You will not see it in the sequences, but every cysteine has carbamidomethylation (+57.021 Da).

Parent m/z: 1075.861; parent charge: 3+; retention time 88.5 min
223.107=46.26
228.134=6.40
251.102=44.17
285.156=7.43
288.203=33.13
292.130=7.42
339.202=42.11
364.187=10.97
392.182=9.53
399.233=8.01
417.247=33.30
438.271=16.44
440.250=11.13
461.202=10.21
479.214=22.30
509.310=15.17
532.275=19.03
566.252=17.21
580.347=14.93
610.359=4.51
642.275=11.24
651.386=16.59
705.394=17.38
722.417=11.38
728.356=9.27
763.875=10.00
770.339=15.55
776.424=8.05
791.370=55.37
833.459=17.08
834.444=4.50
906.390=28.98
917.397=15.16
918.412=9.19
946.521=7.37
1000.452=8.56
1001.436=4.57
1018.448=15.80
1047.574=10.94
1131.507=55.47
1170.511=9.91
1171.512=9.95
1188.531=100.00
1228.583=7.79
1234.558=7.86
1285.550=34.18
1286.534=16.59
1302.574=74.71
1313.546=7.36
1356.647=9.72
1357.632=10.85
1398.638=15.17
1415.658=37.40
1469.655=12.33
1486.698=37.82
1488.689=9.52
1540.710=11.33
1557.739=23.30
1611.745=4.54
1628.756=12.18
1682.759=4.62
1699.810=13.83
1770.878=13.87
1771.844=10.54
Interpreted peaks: y2+ 288.20 | y3+ 417.25 | y4+ 532.28 | y6+ 791.37 | y7+ 906.39 | y9+ 1131.51 | y9++ 566.25 | y10+ 1188.53 | y11+ 1302.57 | y12+ 1415.66 | y13+ 1486.70 | y14+ 1557.74 | y15+ 1628.76 | y16+ 1699.81 | b2+ 251.10 | b3+ 364.19 | b4+ 479.21 | b5+ 642.28 | b7+ 770.34 | b8+ 917.40 | b9+ 1018.45 | b11+ 1228.58 | b12+ 1356.65 | y3-H2O+ 399.23 | y10-H2O+ 1170.51 | y10-NH3+ 1171.51 | y11-NH3+ 1285.55 | y12-NH3+ 1398.64 | y13-NH3+ 1469.66 | y14-NH3+ 1540.71 | y15-NH3+ 1611.75 | y16-NH3+ 1682.76 | b4-H2O+ 461.20 | b9-H2O+ 1000.45 | a2+ 223.11 | int QV 228.13 | int LNG 285.16 | int YGA 292.13 | int PIQ 339.20 | int YLD 392.18 | int PIQV 438.27 | int TPIQ 440.25 | int PIQVA 509.31 | int PIQVAA 580.35
Interpretation: SYLDYGAFTPIQVAAAAALNGPQDCVDEIR
Match confidence: high
Other possibilities: nothing close
PTMs: only the fixed ones | Explained intensity: 83% | Bond coverage: 22 of 29 | Residues the ladder does not order: S1-Y2, G6-A7, P10-I11, V13-A14, P22-Q23, C25-V26, I29-R30

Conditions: Sample from Hyphomicrobium sp. MC8b. Cell pellets lysed in LDS buffer with bead beating; short SDS-PAGE, single gel band in-gel trypsin digestion; nanoLC C18 90-min gradient on Q Exactive HF, Top20 data-dependent HCD, label-free quantification. For digestion, trypsin was used. Recorded on Q Exactive HF.